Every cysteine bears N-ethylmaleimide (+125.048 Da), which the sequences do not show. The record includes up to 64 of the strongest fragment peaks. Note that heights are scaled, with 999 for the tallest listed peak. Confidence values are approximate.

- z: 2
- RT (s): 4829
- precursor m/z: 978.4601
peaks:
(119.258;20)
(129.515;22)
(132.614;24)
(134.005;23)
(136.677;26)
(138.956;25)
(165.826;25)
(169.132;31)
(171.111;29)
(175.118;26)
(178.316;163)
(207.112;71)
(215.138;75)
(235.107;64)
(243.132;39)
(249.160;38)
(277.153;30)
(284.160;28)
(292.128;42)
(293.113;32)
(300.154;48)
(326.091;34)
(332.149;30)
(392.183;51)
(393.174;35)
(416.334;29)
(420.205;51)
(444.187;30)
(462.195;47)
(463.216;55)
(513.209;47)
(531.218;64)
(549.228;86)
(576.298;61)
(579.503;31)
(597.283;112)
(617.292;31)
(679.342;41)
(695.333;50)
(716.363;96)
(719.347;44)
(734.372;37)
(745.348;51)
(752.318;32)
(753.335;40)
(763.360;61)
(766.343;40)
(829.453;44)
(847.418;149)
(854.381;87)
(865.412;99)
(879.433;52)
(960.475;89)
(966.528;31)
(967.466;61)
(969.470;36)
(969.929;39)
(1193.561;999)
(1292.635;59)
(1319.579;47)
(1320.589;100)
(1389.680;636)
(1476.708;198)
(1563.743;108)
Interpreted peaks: [(175.118, "y1 +R"), (420.205, "y3 +NM"), (753.335, "y6 +AFD"), (854.381, "y7 +T"), (967.466, "y8 +L"), (1193.561, "y10 +PE"), (597.283, "y10++"), (1292.635, "y11 +V"), (1389.680, "y12 +P"), (1476.708, "y13 +S"), (1563.743, "y14 +S"), (235.107, "b2 +SF"), (292.128, "b3 +G"), (393.174, "b4 +T"), (763.360, "b8"), (462.195, "b5-H2O"), (549.228, "b6-H2O"), (745.348, "b8-H2O"), (207.112, "a2"), (215.138, "int(LT)"), (243.132, "int(EL)"), (284.160, "int(SPV)")]
Proposed peptide: SFGTSSPVPELTAFDNMR 0.99
Molecular formula: C85H130N22O29S; Error: -2.0 ppm; Explained intensity: 60%; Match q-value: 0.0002; Observed mass: 1954.906 Da

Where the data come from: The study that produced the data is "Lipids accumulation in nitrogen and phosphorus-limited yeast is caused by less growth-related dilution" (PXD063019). Organisms in this study: Yarrowia lipolytica and Rhodotorula toruloides. Sample details: strain: IFO0880; material: cells; method: label-free data-dependent acquisition, Orbitrap Fusion Lumos. Cleaved with trypsin. Acquired with HCD fragmentation.